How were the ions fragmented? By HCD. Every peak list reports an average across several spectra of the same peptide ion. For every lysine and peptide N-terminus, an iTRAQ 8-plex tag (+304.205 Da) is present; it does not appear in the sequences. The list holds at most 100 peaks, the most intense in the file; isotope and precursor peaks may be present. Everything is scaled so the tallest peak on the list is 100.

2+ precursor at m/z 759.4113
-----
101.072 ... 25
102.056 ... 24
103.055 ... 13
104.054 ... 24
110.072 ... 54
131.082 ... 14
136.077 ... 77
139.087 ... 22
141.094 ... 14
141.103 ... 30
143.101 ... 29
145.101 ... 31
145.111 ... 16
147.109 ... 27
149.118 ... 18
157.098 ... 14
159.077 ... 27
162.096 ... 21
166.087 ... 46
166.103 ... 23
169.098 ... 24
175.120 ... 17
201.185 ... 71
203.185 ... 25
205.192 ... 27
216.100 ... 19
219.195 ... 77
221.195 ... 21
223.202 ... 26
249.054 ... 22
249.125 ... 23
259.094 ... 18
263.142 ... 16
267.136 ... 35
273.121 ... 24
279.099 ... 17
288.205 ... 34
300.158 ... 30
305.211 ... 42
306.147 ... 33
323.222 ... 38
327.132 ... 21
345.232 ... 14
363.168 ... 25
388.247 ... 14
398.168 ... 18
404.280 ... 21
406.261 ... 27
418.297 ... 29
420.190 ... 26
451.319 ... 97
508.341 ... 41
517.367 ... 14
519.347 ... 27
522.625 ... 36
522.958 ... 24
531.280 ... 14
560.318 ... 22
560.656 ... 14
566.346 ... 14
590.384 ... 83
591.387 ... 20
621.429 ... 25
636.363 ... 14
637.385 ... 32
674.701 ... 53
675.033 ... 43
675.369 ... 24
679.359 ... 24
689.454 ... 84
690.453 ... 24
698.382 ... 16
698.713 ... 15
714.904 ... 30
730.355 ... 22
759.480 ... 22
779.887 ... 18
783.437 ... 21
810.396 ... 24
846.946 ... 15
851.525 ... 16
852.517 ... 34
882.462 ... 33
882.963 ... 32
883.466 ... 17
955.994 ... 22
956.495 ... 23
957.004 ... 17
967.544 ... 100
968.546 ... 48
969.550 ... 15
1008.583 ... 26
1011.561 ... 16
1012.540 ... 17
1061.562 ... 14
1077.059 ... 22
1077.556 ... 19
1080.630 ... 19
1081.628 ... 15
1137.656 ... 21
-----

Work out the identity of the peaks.
y1 166.087, y2 267.136, b1 406.261, b2 519.347, b3 590.384, b4 689.454, b5 852.517, b6 967.544, b7 1080.630, b8 1137.656, y2-H2O 249.125, y3-H2O 306.147, y4-H2O 363.168, y5-H2O 420.190, GGT internal 216.100, GGGT internal 273.121, imm(Y) 136.077, cleaved tag 305.211, b3 isotope 591.387, b4 isotope 690.453, b6 isotope 968.546, b6 2nd isotope 969.550, b7 isotope 1081.628

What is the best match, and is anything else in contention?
{"TIAVYDLGGGTF": "99%"}

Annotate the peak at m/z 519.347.
The ion at m/z 519.347 is b2, corresponding to the first 2 residues (TI), charge 1+.

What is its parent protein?
Chaperone protein DnaK (dnaK, P0A6Y8), residues 189 to 200.

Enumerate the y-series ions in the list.
y1 and y2.

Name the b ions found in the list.
b1, b2, b3, b4, b5, b6, b7 and b8.